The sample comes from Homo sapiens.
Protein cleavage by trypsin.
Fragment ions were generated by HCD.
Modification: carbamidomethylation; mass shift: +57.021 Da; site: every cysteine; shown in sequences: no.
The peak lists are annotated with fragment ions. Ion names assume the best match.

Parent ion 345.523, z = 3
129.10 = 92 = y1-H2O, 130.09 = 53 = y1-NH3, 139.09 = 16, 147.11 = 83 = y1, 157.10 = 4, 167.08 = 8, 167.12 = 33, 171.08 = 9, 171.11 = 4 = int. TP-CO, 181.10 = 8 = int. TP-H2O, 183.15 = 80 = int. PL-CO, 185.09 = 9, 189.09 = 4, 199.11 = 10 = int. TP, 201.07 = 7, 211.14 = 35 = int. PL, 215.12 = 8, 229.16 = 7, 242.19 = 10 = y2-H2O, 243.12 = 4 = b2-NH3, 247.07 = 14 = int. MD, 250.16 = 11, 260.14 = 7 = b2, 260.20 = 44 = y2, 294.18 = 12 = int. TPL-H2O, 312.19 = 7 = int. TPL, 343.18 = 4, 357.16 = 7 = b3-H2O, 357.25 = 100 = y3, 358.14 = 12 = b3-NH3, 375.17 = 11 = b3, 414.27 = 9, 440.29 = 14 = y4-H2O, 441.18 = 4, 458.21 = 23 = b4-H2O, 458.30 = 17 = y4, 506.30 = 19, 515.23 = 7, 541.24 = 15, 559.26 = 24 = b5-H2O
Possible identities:
- KMDTTTPLK, 99%
Elemental formula: C44H79N11O15S; Theoretical neutral mass: 1033.5478 Da; Backbone bonds with an ion: 6 of 8; From protein: Negative elongation factor A (NELFA, Q9H3P2); Organism: Homo sapiens; Precursor neutral mass: 1033.547 Da; Order not fixed by the main ion series: K1-M2